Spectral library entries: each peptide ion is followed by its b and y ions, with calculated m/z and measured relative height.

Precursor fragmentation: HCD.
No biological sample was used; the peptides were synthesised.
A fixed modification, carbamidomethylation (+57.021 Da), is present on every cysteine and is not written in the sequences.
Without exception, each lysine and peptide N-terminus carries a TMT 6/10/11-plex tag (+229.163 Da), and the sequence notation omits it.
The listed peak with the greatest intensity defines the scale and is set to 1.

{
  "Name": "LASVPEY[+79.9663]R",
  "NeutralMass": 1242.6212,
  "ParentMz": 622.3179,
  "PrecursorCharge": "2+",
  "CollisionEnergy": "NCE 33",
  "mz_values": [175.1190,343.2543,414.2914,418.1486,501.3234,600.3918,644.2440,743.3124,826.4872,830.3444,901.3815],
  "intensity_values": [0.27,0.40,0.26,1.00,0.37,0.79,0.49,0.12,0.58,0.20,0.41],
  "annotation": ["y1","b1","b2","y2","b3","b4","y4","y5","b6","y6","y7"]
}

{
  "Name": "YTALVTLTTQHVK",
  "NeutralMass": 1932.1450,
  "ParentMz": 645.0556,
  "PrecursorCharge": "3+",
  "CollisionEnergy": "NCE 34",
  "mz_values": [306.7052,370.7345,376.2757,393.2336,421.2583,471.7821,475.3441,494.2812,528.3242,565.3184,578.8480,612.4031,628.3822,678.4024,720.4428,729.9113,740.4617,770.9666,777.4708,779.4456,841.5093,878.5185,942.5570,991.6025,1055.6411,1092.6503,1156.6887,1193.6979,1255.7572,1321.7565],
  "intensity_values": [0.59,0.05,1.00,0.07,0.18,0.18,0.95,0.06,0.06,0.23,0.07,0.93,0.05,0.54,0.02,0.18,0.19,0.04,0.55,0.09,0.24,0.45,0.17,0.11,0.04,0.08,0.06,0.02,0.02,0.04],
  "annotation": ["y3^2","y4^2","y1","b1","y5^2","y6^2","y2","b2","y7^2","b3","y8^2","y3","y9^2","b4","y11^2","b11^2","y4","y12^2","b5","b12^2","y5","b6","y6","b7","y7","b8","y8","b9","y9","b10"]
}

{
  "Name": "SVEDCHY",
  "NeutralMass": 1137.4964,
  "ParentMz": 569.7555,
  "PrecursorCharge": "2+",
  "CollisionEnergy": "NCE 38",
  "mz_values": [182.0812,317.2022,319.1401,416.2707,545.3132,594.1977,660.3402,723.2403,820.3708],
  "intensity_values": [0.01,0.10,0.24,0.14,0.19,0.01,1.00,0.01,0.51],
  "annotation": ["y1","b1","y2","b2","b3","y4","b4","y5","b5"]
}

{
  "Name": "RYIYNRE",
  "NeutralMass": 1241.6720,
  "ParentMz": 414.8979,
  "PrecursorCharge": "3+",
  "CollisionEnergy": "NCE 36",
  "mz_values": [148.0604,193.6393,275.1710,304.1616,331.7130,413.2447,418.2045,470.2661,549.3347,581.2678,694.3519,857.4152],
  "intensity_values": [0.08,0.35,0.19,0.09,0.27,0.13,0.33,0.32,0.09,1.00,0.20,0.34],
  "annotation": ["y1","b1^2","b2^2","y2","b3^2","b4^2","y3","b5^2","b2","y4","y5","y6"]
}

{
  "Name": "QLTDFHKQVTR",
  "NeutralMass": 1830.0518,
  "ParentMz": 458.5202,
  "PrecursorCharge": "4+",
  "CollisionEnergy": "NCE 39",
  "mz_values": [120.0811,175.1190,276.1666,333.2083,358.2288,375.2350,382.2311,430.7794,443.5957,454.2560,471.3128,486.2610,499.3088,503.2936,552.9873,572.3605,572.8431,630.3565,680.8804,687.3875,737.4224,834.4559],
  "intensity_values": [0.32,0.20,0.09,0.37,0.51,0.11,0.15,1.00,0.04,0.04,0.23,0.08,0.41,0.30,0.01,0.07,0.15,0.12,0.08,0.66,0.03,0.11],
  "annotation": ["imm(F)","y1","y2","y6^3","b1","y3","y7^3","y5^2","b7^3","y9^3","b2","b6^2","y6^2","y4","b10^3","b3","y7^2","y8^2","y9^2","b4","y10^2","b5"]
}

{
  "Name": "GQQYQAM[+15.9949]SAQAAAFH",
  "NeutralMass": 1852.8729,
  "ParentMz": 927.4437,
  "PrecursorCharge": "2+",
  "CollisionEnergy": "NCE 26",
  "mz_values": [156.0768,303.1452,374.1823,415.2502,445.2194,516.2565,543.3088,644.3151,706.3721,802.3842,834.4307,905.4678,1052.5033,1139.5353,1210.5724,1338.6310,1409.6681,1480.7052,1551.7423,1698.8107],
  "intensity_values": [1.00,0.64,0.36,0.06,0.24,0.16,0.12,0.06,0.09,0.04,0.23,0.18,0.14,0.06,0.18,0.09,0.09,0.13,0.16,0.14],
  "annotation": ["y1","y2","y3","b2","y4","y5","b3","y6","b4","y8","b5","b6","b7","b8","b9","b10","b11","b12","b13","b14"]
}